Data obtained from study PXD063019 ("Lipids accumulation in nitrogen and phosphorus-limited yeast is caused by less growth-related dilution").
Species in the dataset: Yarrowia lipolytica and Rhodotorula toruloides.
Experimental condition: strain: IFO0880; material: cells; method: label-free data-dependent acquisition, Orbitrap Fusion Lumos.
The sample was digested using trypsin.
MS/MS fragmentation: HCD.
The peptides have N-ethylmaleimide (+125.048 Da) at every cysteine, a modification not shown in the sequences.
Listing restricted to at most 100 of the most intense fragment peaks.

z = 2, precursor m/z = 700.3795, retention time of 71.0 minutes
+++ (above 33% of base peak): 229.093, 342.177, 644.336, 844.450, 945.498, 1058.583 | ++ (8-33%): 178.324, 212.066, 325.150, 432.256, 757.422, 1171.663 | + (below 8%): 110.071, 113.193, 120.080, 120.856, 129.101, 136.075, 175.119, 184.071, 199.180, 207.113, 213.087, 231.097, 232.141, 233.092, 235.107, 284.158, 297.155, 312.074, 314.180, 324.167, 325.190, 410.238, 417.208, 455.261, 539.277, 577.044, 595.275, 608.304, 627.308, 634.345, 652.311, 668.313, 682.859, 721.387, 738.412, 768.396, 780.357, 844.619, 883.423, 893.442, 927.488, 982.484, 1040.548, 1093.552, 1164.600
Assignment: NNLLTSLPDSIGR, probability 99%
Chemical formula: C59H102N18O21; Share of listed intensity explained: 78%; Bonds covered: 9 of 12
Fragment matches:
* 175.119 = y1
* 232.141 = y2
* 432.256 = y4
* 644.336 = y6
* 757.422 = y7
* 844.450 = y8
* 945.498 = y9
* 1058.583 = y10
* 1171.663 = y11
* 229.093 = b2
* 342.177 = b3
* 455.261 = b4
* 627.308 = y6-NH3
* 927.488 = y9-H2O
* 212.066 = b2-NH3
* 324.167 = b3-H2O
* 325.150 = b3-NH3
* 539.277 = b5-NH3
* 738.412 = b7-H2O
* 314.180 = a3
* 213.087 = internal-PD